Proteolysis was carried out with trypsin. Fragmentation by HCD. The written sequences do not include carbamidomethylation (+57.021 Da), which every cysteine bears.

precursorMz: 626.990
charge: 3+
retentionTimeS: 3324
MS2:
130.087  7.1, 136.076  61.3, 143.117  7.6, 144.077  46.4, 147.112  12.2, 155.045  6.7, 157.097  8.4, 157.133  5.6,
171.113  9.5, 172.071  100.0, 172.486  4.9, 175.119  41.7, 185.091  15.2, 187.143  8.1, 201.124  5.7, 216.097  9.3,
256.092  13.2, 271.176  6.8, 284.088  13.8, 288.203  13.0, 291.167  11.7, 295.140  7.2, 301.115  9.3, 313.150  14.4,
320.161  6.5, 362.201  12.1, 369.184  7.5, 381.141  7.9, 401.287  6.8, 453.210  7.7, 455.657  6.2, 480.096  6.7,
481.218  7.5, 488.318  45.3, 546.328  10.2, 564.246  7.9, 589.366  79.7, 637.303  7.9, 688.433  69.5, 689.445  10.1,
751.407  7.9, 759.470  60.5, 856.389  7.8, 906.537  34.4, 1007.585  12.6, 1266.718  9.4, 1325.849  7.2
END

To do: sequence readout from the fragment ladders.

The 3+ precursor ion, m/z 626.990, has neutral mass 1877.948 Da.

y ladder (C-terminus first), start = water + proton (19.018):
y1 175.119: +156.101 = R
y2 288.203: +113.084 = L/I
y3 401.287: +113.084 = L/I
y4 488.318: +87.031 = S
y5 589.366: +101.048 = T
y6 688.433: +99.067 = V
y7 759.470: +71.037 = A
y8 906.537: +147.067 = F
y9 1007.585: +101.048 = T
y ion 1266.718: +259.133 = a gap that could be K + M
The gap from the last y ion to the whole peptide (MH+) is 612.24, which corresponds to an unassigned stretch

b series, reading in from the N-terminus, initial value a proton (1.007):
b ion 172.071: +171.064 = a gap that could be G + N
b ion 301.115: +129.044 = E

The complement of y 1266.718 lies 312.13 from b 301.115: an unassigned stretch

What the steps support is [171.064]E[312.13][259.133]TFAVTSLLR; they leave the rest open. Leu and Ile weigh the same, so both are written L.

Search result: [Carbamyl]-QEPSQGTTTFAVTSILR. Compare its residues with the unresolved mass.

[Carbamyl]-Q weighs 171.064, for the gap of 171.064.
PSQ weighs 312.143, for the gap of 312.13.
GTT weighs 259.117, for the gap of 259.133.
The whole peptide comes to 1877.948 Da, against 1877.948 measured.

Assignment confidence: almost certain, 99%
Fragment assignments:
172.07 b1
589.37 y5
688.43 y6
759.47 y7
144.08 a1
488.32 y4
175.12 y1
906.54 y8
185.09 int PS
313.15 int PSQ
284.09 b2-NH3
288.20 y2
1007.59 y9
171.11 int AV
1266.72 y12
301.12 b2
216.10 int SQ
157.10 int PS-CO
381.14 b3-NH3
143.12 int AV-CO
295.14 int PSQ-H2O
401.29 y3
271.18 y2-NH3
320.16 int TFA
201.12 int VT